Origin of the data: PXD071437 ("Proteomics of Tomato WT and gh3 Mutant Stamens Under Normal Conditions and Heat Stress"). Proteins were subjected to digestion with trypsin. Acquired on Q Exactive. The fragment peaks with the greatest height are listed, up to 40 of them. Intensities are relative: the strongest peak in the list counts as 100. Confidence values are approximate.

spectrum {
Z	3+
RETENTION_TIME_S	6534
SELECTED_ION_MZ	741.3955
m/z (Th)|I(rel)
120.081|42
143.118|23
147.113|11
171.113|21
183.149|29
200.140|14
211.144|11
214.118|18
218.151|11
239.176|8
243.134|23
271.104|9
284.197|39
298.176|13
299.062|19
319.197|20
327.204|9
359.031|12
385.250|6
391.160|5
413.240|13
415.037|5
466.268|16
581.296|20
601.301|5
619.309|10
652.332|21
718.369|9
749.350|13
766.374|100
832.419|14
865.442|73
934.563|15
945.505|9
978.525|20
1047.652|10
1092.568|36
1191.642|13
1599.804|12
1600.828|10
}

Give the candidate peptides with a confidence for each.
GLIEPISSSFVNLVNADFTAK
Confidence: very high
Could also be: none close

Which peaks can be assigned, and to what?
147.113 (y1 +K); 218.151 (y2 +A); 319.197 (y3 +T); 466.268 (y4 +F); 581.296 (y5 +D); 652.332 (y6 +A); 766.374 (y7 +N); 865.442 (y8 +V); 978.525 (y9 +L); 1092.568 (y10 +N); 1191.642 (y11 +V); 1599.804 (y15); 171.113 (b2 +GL); 284.197 (b3 +I); 413.240 (b4 +E); 200.140 (y2-H2O); 749.350 (y7-NH3); 143.118 (a2); 183.149 (internal-PI-CO); 211.144 (internal-PI); 214.118 (internal-VN); 243.134 (internal-IE); 298.176 (internal-PIS); 327.204 (internal-VNL); 619.309 (internal-PISSSF); 120.081 (Imm-F)

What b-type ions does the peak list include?
b2, b3 and b4.

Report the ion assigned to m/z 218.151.
The ion y2 accounts for m/z 218.151: the last 2 residues (AK), charge 1+.

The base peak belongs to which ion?
The ion observed at m/z 766.374 is y7. It represents the last 7 residues (NADFTAK), charge 1+.